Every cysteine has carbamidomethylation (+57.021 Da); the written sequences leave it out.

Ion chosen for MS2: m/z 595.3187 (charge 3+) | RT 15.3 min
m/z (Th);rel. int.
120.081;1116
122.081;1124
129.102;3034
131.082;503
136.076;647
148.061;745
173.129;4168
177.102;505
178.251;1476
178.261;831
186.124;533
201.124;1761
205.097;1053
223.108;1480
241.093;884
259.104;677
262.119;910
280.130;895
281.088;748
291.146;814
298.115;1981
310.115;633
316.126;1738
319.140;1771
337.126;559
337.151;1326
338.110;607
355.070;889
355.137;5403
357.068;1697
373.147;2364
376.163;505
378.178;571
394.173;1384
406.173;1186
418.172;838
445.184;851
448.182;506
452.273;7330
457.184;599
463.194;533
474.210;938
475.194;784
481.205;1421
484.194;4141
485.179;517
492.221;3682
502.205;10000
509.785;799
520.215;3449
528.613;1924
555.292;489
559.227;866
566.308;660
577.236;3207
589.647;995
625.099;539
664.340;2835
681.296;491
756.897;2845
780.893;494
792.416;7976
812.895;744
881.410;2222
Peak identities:
148.061  y(1) +E
452.273  y(7)++
509.785  y(8)++ +D
664.340  y(11)++ +HGD
756.897  y(13)++ +GK
792.416  y(14)++ +A
528.613  y(14)+++
566.308  y(15)+++ +L
201.124  b(2) +SL
881.410  b(9)
173.129  a(2)
589.647  prec-NH3+++
310.115  int(HGD)
Assignment: SLAGKHGDDLRRTKTE (90%)
Calculated mass: 1782.9337 Da
Explained intensity: 32%
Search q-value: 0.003
Protein's organism: Homo sapiens
Cleavage: one end was not made by the enzyme
Order not shown by the fragments: G4-K5, H6-D8, L10-T15

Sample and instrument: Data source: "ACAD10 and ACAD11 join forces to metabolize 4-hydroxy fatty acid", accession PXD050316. The sample was prepared from Homo sapiens. Sample details: material: cell lysate affinity pull-down; extract: anti-HA pull-down. Digestion was done with Glu-C. Which instrument and fragmentation? Orbitrap Fusion Lumos and HCD.